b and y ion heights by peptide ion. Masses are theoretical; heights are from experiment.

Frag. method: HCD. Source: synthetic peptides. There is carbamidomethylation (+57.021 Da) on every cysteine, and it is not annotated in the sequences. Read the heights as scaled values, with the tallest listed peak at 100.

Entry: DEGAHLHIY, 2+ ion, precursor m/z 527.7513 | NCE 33
m=939.468 i=1 <y_8> / m=873.421 i=6 <b_8> / m=810.426 i=22 <y_7> / m=760.337 i=86 <b_7> / m=753.404 i=4 <y_6> / m=682.367 i=13 <y_5>
m=623.278 i=32 <b_6> / m=545.308 i=12 <y_4> / m=510.194 i=19 <b_5> / m=470.238 i=15 <y_8^2+> / m=437.214 i=22 <b_8^2+> / m=432.224 i=37 <y_3>
m=405.716 i=50 <y_7^2+> / m=380.672 i=100 <b_7^2+> / m=377.206 i=9 <y_6^2+> / m=373.135 i=6 <b_4> / m=341.687 i=23 <y_5^2+> / m=302.098 i=57 <b_3>
m=295.165 i=57 <y_2> / m=245.077 i=70 <b_2> / m=182.081 i=71 <y_1>

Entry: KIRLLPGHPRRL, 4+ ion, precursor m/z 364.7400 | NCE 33
m=832.490 i=1 <y_7> / m=624.456 i=1 <b_5> / m=607.883 i=1 <y_10^2+> / m=541.357 i=2 <y_4> / m=529.833 i=7 <y_9^2+> / m=511.371 i=1 <b_4>
m=473.291 i=6 <y_8^2+> / m=443.286 i=100 <y_11^3+> / m=416.749 i=87 <y_7^2+> / m=405.591 i=60 <y_10^3+> / m=398.287 i=1 <b_3> / m=390.252 i=1 <b_10^3+>
m=389.769 i=1 <b_7^2+> / m=368.222 i=13 <y_6^2+> / m=339.712 i=3 <y_5^2+> / m=312.731 i=1 <b_5^2+> / m=288.203 i=2 <y_2> / m=278.168 i=7 <y_7^3+>
m=271.182 i=5 <y_4^2+> / m=256.189 i=1 <b_4^2+> / m=199.647 i=1 <b_3^2+> / m=132.102 i=1 <y_1>

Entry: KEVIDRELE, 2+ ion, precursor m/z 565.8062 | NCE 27
m=1002.510 i=96 <y_8> / m=983.552 i=5 <b_8> / m=873.468 i=100 <y_7> / m=870.468 i=5 <b_7> / m=774.399 i=55 <y_6> / m=741.425 i=3 <b_6>
m=661.315 i=28 <y_5> / m=585.324 i=10 <b_5> / m=546.288 i=18 <y_4> / m=492.280 i=53 <b_8^2+> / m=470.297 i=7 <b_4> / m=435.738 i=10 <b_7^2+>
m=357.213 i=19 <b_3> / m=261.145 i=5 <y_2> / m=258.145 i=13 <b_2> / m=148.060 i=12 <y_1>

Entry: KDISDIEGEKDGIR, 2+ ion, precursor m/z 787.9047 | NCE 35
m=1331.680 i=19 <y_12> / m=1218.596 i=24 <y_11> / m=1131.564 i=28 <y_10> / m=1016.537 i=26 <y_9> / m=903.453 i=39 <y_8> / m=774.410 i=47 <y_7>
m=357.213 i=18 <b_3> / m=345.224 i=65 <y_3> / m=288.203 i=18 <y_2> / m=244.129 i=16 <b_2> / m=175.119 i=100 <y_1>

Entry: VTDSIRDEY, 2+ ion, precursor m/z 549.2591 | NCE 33
m=998.443 i=66 <y_8> / m=916.437 i=6 <b_8> / m=897.395 i=100 <y_7> / m=787.394 i=2 <b_7> / m=782.368 i=46 <y_6> / m=695.336 i=9 <y_5>
m=672.367 i=1 <b_6> / m=582.252 i=10 <y_4> / m=499.725 i=1 <y_8^2+> / m=403.182 i=2 <b_4> / m=391.688 i=1 <y_6^2+> / m=316.150 i=2 <b_3>
m=201.123 i=21 <b_2> / m=182.081 i=10 <y_1>

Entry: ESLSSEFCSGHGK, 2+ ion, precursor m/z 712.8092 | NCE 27
m=1095.452 i=91 <y_10> / m=1008.420 i=100 <y_9> / m=921.388 i=69 <y_8> / m=792.346 i=87 <y_7> / m=648.288 i=34 <y_12^2+> / m=645.277 i=52 <y_6>
m=604.772 i=74 <y_11^2+> / m=548.230 i=45 <y_10^2+> / m=485.247 i=23 <y_5> / m=417.198 i=26 <b_4> / m=398.215 i=20 <y_4> / m=330.166 i=27 <b_3>
m=217.082 i=33 <b_2> / m=204.134 i=46 <y_2> / m=147.113 i=33 <y_1>

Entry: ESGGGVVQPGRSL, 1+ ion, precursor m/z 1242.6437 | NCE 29
m=1113.601 i=100 <y_12> / m=1111.549 i=24 <b_12> / m=1026.569 i=7 <y_11> / m=1024.517 i=39 <b_11> / m=969.548 i=8 <y_10> / m=855.505 i=6 <y_8>
m=756.436 i=7 <y_7> / m=714.342 i=32 <b_8> / m=657.368 i=12 <y_6> / m=586.283 i=10 <b_7> / m=529.309 i=39 <y_5> / m=487.215 i=13 <b_6>
m=375.235 i=5 <y_3>